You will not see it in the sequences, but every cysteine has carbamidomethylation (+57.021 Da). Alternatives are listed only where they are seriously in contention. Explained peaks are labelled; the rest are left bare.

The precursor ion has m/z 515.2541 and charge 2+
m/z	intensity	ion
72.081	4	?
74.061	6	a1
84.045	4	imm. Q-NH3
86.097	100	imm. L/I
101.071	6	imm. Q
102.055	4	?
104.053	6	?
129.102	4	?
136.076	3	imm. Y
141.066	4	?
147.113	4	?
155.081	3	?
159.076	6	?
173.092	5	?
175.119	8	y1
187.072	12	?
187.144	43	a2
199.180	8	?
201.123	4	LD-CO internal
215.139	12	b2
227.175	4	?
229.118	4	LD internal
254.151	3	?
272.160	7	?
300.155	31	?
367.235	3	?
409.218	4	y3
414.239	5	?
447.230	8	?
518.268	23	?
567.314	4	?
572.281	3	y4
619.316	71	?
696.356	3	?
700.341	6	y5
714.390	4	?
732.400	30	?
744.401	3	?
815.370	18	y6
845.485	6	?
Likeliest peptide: TLDQYYAR - very strong
Precursor mass error: +0.9 ppm | Matched intensity: 46% | Cleavages seen: 5 of 7 | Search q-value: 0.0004 | From protein: Vacuolar proton pump subunit B (VAT1, B8C0L1) | Residues whose order the peaks leave open: T1-L2, Y6-A7

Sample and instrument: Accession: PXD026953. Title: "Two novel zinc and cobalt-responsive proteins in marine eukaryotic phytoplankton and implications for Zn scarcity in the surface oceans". Log-phase biomass pooled from duplicate cultures; SDS/HEPES lysis, DTT/iodoacetamide, magnetic bead (SP3-like) cleanup, overnight trypsin digestion; reverse-phase LC-MS/MS on a Q Exactive, technical triplicate injections, spectral counting. Digestion enzyme: trypsin. Spectrometer: Q Exactive.